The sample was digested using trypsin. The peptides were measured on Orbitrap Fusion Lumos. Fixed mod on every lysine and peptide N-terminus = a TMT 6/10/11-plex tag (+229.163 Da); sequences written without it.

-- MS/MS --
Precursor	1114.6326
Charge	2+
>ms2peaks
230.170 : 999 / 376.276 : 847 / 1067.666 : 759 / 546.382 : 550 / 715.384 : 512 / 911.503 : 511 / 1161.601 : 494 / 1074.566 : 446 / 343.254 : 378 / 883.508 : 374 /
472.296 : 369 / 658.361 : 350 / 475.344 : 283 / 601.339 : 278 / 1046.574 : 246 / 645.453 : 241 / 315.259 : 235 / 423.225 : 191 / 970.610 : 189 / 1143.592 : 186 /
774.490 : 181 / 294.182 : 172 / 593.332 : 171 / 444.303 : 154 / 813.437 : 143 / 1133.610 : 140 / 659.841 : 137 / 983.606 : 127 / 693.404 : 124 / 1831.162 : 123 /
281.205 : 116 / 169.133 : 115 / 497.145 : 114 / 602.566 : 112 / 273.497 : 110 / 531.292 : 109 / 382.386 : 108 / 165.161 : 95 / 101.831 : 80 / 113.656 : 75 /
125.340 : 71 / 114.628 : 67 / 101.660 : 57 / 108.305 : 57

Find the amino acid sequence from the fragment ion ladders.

Charge 2+ and m/z 1114.6326 put the neutral mass of the precursor at 2227.251 Da.

y ions in order from the C-terminus, measured from water plus a proton (19.018):
y1 376.276: +357.258 = K(+229.16)
y2 475.344: +99.068 = V
y3 546.382: +71.038 = A
y4 645.453: +99.071 = V
y5 774.490: +129.037 = E
y7 970.610: +196.120 = possibly P + V (order not shown)
y8 1067.666: +97.056 = P
Subtract the last y ion from the whole peptide (MH+): 1160.59 = residues not identified by this step

Beginning at a proton (1.007), read the b ions from the N-terminus:
b1 343.254: +342.247 = L/I with the terminal +229.16
b2 472.296: +129.042 = E
b3 601.339: +129.043 = E
b4 658.361: +57.022 = G
b5 715.384: +57.023 = G
b7 911.503: +196.119 = possibly P + V (order not shown)
b8 1074.566: +163.063 = Y
b9 1161.601: +87.035 = S

That gives LEEGG<gap 196.119>YSP<gap 196.120>EVAVK; these steps do not settle the rest. Any L could be I.

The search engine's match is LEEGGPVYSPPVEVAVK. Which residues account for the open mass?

196.119 = PV (calculated 196.121)
196.120 = PV (calculated 196.121)
Calculated mass 2227.251 Da; observed 2227.251 Da.

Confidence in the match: 99%
Assigned peaks:
230.170  whole tag
294.182  int. PPV
315.259  a_1
343.254  b_1
376.276  y_1
423.225  int. PPVE
444.303  a_2
472.296  b_2
475.344  y_2
546.382  y_3
593.332  int. PPVEVA
601.339  b_3
645.453  y_4
658.361  b_4
715.384  b_5
774.490  y_5
883.508  a_7
911.503  b_7
970.610  y_7
1046.574  a_8
1067.666  y_8
1074.566  b_8
1133.610  a_9
1143.592  b_9-H2O
1161.601  b_9